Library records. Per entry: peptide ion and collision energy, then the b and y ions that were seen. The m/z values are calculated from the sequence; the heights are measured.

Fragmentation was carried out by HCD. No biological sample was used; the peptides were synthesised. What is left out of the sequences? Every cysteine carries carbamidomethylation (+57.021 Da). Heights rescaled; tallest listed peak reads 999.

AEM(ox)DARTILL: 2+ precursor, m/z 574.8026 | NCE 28
132.102 250 y1
201.087 290 b2
245.186 599 y2
345.647 30 b6 2+
348.122 60 b3
396.171 310 b7 2+
452.713 230 b8 2+
463.149 40 b4
474.763 60 y8 2+
509.255 90 b9 2+
534.186 10 b5
539.284 30 y9 2+
615.419 80 y5
686.456 160 y6
690.288 80 b6
791.335 330 b7
801.483 310 y7
904.419 999 b8
948.518 370 y8
1017.503 280 b9

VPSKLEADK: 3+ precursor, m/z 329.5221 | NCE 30
147.113 440 y1
197.128 60 b2
262.140 280 y2
333.177 599 y3
352.203 130 y6 2+
395.719 430 y7 2+
444.245 470 y8 2+
462.219 430 y4
575.304 999 y5
703.398 380 y6
790.430 999 y7

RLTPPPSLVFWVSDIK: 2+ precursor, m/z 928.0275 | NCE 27
147.113 370 y1
260.197 929 y2
371.240 370 b3
375.224 130 y3
462.256 400 y4
481.295 350 b9 2+
554.829 400 b10 2+
561.324 220 y5
647.869 529 b11 2+
697.403 480 b12 2+
740.919 90 b13 2+
742.911 100 y13 2+
747.404 240 y6
798.433 190 b14 2+
854.975 160 b15 2+
862.515 170 b8
894.472 250 y7
961.583 609 b9
1106.625 60 y9
1108.651 819 b10
1294.731 270 b11
1393.799 480 b12
1480.831 120 b13
1484.815 260 y13
1595.858 999 b14
1708.942 340 b15

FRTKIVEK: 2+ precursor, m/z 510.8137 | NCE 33
147.113 999 y1
276.155 340 y2
304.177 90 b2
373.240 70 b6 2+
375.224 150 y3
437.761 80 b7 2+
533.319 200 b4
646.404 360 b5
745.472 599 b6
874.515 729 b7

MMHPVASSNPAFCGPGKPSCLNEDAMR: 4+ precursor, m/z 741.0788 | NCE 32
175.119 210 y1
311.137 30 y5 2+
377.197 220 y3
400.147 210 b3
478.210 120 b9 2+
492.223 120 y4
526.736 100 b10 2+
562.255 90 b11 2+
596.268 80 b5
596.758 70 y10 2+
621.266 80 y5
660.805 90 y11 2+
667.305 150 b6
669.634 120 y18 3+
705.307 30 b20 3+
737.842 310 y13 2+
754.337 90 b7
766.353 410 y14 2+
822.372 30 y23 3+
846.369 480 y15 2+
848.393 80 y7
919.903 519 y16 2+
955.412 809 b9
1003.948 140 y18 2+
1123.502 130 b11
1192.509 999 y10

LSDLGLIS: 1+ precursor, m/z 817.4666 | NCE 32
201.123 120 b2
219.134 110 y2
316.150 649 b3
429.234 140 b4
486.256 999 b5
599.340 619 b6
712.424 70 b7

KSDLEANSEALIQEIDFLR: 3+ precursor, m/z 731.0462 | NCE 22
175.119 110 y1
288.203 80 y2
423.204 10 b8 2+
435.271 130 y3
444.245 20 b4
460.745 170 y7 2+
487.725 90 b9 2+
517.287 210 y8 2+
523.243 370 b10 2+
550.298 310 y4
573.288 40 b5
573.830 50 y9 2+
579.786 470 b11 2+
609.348 20 y10 2+
636.328 280 b12 2+
644.325 30 b6
663.382 400 y5
700.357 90 b13 2+
758.368 40 b7
764.878 250 b14 2+
774.407 20 y13 2+
792.425 539 y6
821.420 50 b15 2+
845.400 20 b8
878.934 50 b16 2+
920.484 999 y7
952.468 30 b17 2+
974.443 100 b9
1009.010 20 b18 2+
1033.568 320 y8
1045.480 490 b10
1146.652 60 y9
1158.564 649 b11
1217.689 40 y10
1271.648 220 b12
1399.706 20 b13

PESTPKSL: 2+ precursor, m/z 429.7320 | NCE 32
132.102 360 y1
219.134 679 y2
227.103 609 b2
314.135 140 b3
320.669 100 b6 2+
347.229 160 y3
364.185 140 b7 2+
415.182 270 b4
444.282 999 y4
545.329 150 y5
632.361 140 y6
761.404 320 y7